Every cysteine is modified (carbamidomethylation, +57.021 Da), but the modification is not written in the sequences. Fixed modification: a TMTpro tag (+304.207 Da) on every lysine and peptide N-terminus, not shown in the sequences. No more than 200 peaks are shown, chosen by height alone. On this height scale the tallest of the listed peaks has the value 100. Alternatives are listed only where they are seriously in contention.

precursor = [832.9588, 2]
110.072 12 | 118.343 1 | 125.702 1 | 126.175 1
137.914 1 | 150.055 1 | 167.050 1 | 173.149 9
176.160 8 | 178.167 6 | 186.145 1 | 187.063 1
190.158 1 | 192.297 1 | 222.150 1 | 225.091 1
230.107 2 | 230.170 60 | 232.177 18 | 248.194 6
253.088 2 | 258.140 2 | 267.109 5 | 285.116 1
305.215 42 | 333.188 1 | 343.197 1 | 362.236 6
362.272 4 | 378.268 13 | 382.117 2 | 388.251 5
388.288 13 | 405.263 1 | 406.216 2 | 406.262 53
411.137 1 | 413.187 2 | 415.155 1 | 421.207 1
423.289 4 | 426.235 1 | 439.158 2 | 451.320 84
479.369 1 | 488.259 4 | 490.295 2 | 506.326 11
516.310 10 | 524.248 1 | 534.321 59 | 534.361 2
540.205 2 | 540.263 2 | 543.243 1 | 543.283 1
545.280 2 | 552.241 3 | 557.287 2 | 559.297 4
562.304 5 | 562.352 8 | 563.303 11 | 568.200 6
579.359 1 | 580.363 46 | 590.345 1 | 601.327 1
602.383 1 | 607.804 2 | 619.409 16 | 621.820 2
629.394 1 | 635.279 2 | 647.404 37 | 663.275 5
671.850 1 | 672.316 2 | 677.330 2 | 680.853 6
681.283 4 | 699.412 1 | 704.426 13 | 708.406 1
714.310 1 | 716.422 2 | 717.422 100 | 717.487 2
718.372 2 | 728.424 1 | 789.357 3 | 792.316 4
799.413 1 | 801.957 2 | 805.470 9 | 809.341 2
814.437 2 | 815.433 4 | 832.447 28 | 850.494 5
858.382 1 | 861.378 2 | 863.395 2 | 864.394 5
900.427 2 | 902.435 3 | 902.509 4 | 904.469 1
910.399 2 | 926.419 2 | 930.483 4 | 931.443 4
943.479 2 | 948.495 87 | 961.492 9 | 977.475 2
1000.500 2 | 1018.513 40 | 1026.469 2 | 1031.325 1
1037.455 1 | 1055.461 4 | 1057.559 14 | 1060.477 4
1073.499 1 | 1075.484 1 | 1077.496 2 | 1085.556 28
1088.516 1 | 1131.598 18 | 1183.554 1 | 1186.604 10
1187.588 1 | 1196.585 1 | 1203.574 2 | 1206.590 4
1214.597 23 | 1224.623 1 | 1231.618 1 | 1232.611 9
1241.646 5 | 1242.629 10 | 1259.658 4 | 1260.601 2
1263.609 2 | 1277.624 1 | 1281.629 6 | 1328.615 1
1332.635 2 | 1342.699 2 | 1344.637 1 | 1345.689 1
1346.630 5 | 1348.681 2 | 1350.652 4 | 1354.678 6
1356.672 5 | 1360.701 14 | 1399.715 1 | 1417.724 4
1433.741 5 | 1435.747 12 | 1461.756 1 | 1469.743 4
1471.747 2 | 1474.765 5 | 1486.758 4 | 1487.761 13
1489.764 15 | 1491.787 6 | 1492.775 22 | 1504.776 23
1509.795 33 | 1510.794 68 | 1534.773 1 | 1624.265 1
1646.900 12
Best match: TQLGEDHEK [99%]
Molecular formula: C59[13C]14H119N15[15N]4O24
Intensity explained: 54%
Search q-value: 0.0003
Residues the ladder does not order: E5-D6
Peak assignments: 110.072 [imm H] | 267.109 [int HE] | 305.215 [intact tag] | 378.268 [a1] | 406.262 [b1] | 439.158 [int GEDH] | 451.320 [y1] | 506.326 [a2] | 516.310 [b2-H2O] | 534.321 [b2] | 543.283 [b7²⁺] | 562.352 [y2-H2O] | 580.363 [y2] | 607.804 [b8²⁺] | 619.409 [a3] | 621.820 [y8-NH3²⁺] | 629.394 [b3-H2O] | 647.404 [b3] | 699.412 [y3-H2O] | 704.426 [b4] | 717.422 [y3] | 814.437 [y4-H2O] | 930.483 [b6-H2O] | 943.479 [y5-H2O] | 948.495 [b6] | 961.492 [y5] | 1000.500 [y6-H2O] | 1018.513 [y6] | 1057.559 [a7] | 1085.556 [b7] | 1131.598 [y7] | 1186.604 [a8] | 1196.585 [b8-H2O] | 1214.597 [b8] | 1241.646 [y8-H2O] | 1242.629 [y8-NH3] | 1259.658 [y8]

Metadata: This sample is of Homo sapiens origin. Recorded for this sample: strain: HepaRG. Enzyme: trypsin.